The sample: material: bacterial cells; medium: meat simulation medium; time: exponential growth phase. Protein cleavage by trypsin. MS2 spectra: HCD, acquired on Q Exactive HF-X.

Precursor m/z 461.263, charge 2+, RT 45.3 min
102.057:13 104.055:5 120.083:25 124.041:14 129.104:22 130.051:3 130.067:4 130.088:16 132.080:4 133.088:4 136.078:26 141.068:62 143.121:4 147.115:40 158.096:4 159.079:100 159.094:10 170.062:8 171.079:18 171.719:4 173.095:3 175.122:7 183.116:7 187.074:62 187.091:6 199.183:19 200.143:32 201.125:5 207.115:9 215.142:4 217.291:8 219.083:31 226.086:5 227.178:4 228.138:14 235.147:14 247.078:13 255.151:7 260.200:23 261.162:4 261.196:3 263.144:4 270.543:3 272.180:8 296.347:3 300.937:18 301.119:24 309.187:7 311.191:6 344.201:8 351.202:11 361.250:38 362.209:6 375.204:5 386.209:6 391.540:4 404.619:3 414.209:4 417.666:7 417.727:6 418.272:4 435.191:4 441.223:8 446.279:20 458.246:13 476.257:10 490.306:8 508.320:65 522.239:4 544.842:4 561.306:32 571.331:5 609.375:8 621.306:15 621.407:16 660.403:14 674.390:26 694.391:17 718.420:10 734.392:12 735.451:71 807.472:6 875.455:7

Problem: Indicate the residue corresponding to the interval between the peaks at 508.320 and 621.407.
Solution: The interval measures 113.087 and matches leucine or isoleucine (L/I), residue mass 113.084.

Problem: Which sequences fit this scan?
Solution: GENIFTIK - secure, 99%

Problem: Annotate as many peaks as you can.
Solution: 102.06 immonium E, 120.08 immonium F, 129.10 y1-H2O, 130.09 y1-NH3, 147.12 y1, 159.08 a2, 187.07 b2, 200.14 int(NI-CO), 215.14 int(TI), 228.14 int(NI), 260.20 y2, 261.16 int(IF), 301.12 b3, 361.25 y3, 476.26 int(NIFT), 490.31 y4-H2O, 508.32 y4, 621.41 y5, 718.42 y6-NH3, 735.45 y6

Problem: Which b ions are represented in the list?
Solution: b2 and b3.

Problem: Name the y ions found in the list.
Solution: y1, y2, y3, y4, y5 and y6.

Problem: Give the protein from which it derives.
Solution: Aldose epimerase (CKN69_10195, A0A5F0MSX7, Carnobacterium divergens), residues 212 to 219 (other genes whose proteins hold it: 2).